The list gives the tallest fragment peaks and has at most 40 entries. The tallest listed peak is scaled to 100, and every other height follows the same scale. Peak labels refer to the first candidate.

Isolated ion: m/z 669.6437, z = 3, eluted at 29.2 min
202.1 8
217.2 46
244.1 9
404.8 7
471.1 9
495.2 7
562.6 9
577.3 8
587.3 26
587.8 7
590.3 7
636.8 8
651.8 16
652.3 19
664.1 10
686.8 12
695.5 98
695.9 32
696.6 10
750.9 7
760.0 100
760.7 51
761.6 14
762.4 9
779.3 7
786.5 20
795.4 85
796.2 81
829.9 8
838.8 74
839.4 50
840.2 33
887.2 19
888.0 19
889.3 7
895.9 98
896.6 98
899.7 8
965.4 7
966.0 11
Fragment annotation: b2 at 217.2, b5-H2O at 471.1, y11 2+ at 587.3, y5 at 590.3, y12 2+ at 652.3, y13 2+ at 695.5, y14-H2O 2+ at 750.9, y14 2+ at 760.0, y7 at 786.5, y15 2+ at 795.4, y16-H2O 2+ at 829.9, y16 2+ at 838.8, y17-H2O 2+ at 887.2, y17 2+ at 895.9
Potential peptides: {"SENSAESESSGRPVGQVMR": "very strong"}
PTMs: none | Calculated mass: 2005.9123 Da | Error: -1.5 ppm | Share of listed intensity explained: 53% | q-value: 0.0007 | Order taken from the database: S1-E2, S9-R12, P13-V14, G15-R19

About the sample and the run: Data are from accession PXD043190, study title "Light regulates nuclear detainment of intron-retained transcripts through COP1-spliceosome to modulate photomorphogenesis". The sample was prepared from Arabidopsis thaliana. The enzyme used for digestion was trypsin. Recorded with HCD fragmentation (instrument: Orbitrap Fusion). Fragment m/z values are accurate only to about 0.5.